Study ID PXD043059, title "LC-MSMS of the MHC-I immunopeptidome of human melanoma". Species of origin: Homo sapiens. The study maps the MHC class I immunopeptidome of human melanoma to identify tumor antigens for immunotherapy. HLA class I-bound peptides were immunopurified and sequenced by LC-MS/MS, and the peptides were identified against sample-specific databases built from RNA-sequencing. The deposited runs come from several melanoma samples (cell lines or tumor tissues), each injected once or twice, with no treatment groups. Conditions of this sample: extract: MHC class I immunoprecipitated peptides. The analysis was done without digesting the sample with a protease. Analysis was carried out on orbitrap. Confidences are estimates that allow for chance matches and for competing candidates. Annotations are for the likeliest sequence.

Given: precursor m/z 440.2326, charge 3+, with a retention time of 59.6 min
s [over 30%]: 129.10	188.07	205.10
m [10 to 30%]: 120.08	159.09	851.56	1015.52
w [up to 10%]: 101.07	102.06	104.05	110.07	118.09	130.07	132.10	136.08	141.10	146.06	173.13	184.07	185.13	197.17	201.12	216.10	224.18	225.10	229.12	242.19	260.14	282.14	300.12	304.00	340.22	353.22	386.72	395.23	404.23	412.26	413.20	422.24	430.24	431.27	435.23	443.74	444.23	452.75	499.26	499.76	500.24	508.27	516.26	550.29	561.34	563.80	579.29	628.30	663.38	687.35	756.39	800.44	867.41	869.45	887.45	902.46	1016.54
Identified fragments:
205.10 → y1 +W
260.14 → b2 +KM
687.35 → b6
800.44 → b7 +L
887.45 → b8 +S
444.23 → b8++
1015.52 → b9 +Q
508.27 → b9++
869.45 → b8-H2O
435.23 → b8-H2O++
499.26 → b9-H2O++
499.76 → b9-NH3++
300.12 → int PSD
413.20 → int PSDL
101.07 → immonium Q
104.05 → immonium M
159.09 → immonium W
Peptide call: KMKPSDLSQVW
Confidence in the match: confident, 99%
Next best: none in contention
Mods: none
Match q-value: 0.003
Source protein: CCR4-NOT transcription complex subunit 1 (CNOT1, A5YKK6)
Protein positions: 823-833
Species: Homo sapiens
Precursor neutral mass: 1317.676 Da